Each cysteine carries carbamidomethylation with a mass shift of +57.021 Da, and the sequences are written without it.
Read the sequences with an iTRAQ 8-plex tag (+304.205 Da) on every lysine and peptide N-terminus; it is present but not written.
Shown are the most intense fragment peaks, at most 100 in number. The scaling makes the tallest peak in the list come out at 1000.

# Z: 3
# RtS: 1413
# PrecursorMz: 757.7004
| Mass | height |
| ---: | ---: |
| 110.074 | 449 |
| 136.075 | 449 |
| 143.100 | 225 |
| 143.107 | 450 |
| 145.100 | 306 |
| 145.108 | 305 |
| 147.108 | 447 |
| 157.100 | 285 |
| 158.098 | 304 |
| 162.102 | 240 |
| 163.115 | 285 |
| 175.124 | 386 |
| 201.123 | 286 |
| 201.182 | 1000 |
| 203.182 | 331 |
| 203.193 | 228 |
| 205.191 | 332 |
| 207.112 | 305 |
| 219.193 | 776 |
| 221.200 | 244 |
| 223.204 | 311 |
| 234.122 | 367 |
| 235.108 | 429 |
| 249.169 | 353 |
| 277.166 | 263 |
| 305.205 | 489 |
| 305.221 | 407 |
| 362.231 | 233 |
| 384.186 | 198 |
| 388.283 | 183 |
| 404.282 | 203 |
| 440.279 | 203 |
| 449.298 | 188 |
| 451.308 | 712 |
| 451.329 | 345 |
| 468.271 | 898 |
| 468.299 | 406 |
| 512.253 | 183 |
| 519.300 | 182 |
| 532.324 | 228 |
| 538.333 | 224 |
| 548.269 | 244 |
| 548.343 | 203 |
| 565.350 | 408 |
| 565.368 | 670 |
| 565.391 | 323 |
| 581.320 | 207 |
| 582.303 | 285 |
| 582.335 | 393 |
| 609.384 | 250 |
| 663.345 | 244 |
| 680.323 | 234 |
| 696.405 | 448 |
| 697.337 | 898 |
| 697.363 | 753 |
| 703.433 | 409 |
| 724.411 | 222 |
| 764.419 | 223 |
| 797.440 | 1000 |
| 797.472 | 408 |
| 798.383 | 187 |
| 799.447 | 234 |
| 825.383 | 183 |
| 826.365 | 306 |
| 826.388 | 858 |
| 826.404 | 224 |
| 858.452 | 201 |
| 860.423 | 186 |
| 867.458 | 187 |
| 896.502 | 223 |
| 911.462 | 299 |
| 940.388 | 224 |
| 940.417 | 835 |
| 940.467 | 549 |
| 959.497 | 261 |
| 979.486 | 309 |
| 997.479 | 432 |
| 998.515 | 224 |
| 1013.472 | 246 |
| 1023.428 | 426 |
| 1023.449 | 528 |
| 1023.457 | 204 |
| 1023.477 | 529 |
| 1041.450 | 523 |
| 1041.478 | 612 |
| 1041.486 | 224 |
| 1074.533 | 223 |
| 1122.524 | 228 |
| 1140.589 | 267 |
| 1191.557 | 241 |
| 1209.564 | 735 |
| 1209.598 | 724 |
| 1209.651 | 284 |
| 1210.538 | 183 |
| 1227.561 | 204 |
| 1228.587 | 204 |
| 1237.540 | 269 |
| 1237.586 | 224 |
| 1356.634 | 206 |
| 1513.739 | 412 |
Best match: YNDENTVSFVTMNK at M+1
Confidence in the match: 0.85
Formula: C85[13C]14H156N24[15N]2O32S | Theoretical neutral mass: 2269.1510 Da | Share of listed intensity explained: 33% | Backbone bonds with an ion: 13 of 13
What each peak is: 136.075: Imm-Y, 305.205: intact tag, 440.279: a1, 451.308: y1, 468.271: b1, 548.343: y2-NH3, 565.368: y2, 582.335: b2, 680.323: b3-NH3, 696.405: y3, 697.337: b3, 797.440: y4, 798.383: a4, 826.388: b4, 896.502: y5, 940.417: b5, 1013.472: a6, 1023.477: b6-H2O, 1041.478: b6, 1122.524: b7-H2O, 1140.589: b7, 1209.564: b8-H2O, 1210.538: b8-NH3, 1227.561: b8, 1356.634: b9-H2O

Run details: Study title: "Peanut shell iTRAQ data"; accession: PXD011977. The sample derives from Arachis hypogaea. Recorded for this sample: run type: fraction series; material: shell; extract: high-pH reversed-phase peptide fraction; itraq channels: mixed treatment conditions. Proteolytic enzyme: trypsin. The spectra were recorded on TripleTOF 5600.